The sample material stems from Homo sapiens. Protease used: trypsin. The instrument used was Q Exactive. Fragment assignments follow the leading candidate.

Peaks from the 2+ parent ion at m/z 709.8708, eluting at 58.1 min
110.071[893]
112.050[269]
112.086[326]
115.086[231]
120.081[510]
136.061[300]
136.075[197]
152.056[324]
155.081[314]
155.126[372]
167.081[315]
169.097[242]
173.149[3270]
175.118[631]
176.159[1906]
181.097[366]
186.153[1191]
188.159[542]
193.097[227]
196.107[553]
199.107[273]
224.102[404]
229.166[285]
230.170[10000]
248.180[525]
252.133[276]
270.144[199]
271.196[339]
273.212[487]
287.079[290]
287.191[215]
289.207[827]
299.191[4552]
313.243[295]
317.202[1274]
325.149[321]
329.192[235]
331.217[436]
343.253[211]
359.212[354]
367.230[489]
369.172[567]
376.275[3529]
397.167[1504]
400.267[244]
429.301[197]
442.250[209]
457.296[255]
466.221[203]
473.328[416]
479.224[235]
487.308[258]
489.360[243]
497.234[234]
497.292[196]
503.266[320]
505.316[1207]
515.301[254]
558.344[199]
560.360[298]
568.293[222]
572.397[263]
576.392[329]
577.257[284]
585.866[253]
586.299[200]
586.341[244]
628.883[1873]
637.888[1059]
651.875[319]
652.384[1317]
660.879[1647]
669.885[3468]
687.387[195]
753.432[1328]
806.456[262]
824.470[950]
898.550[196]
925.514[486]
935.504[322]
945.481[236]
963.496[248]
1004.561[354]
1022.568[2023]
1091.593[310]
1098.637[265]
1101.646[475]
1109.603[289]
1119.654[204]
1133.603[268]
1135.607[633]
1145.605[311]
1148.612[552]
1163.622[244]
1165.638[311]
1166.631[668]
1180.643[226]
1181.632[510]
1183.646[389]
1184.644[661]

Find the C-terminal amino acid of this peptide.
K = lysine.

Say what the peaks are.
y1 +K(+229.16) (376.275) | y2 +E (505.316) | y3 +F (652.384) | y4 +T (753.432) | y5 +A (824.470) | y6 +T (925.514) | y7 +P (1022.568) | b1 +(+229.16)-S(+79.97) (397.167) | y2-H2O (487.308) | y5-H2O (806.456) | y7-H2O (1004.561) | b3-H3PO4 (497.292) | b3-H2O (577.257) | b7-H3PO4 (945.481) | a1 (369.172) | a2 (466.221) | prec-H3PO4^2 (660.879) | internal PTA-H2O (252.133) | internal PTA (270.144) | F immonium (120.081) | intact tag (230.170)

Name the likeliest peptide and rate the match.
  (+229.16)-S(+79.97)PTATFEK(+229.16) - 99%

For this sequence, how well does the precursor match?
Calculated m/z: 709.8703; error: +0.7 ppm.

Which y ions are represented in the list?
y1, y2, y3, y4, y5, y6 and y7.

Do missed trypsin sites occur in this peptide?
Count: 0.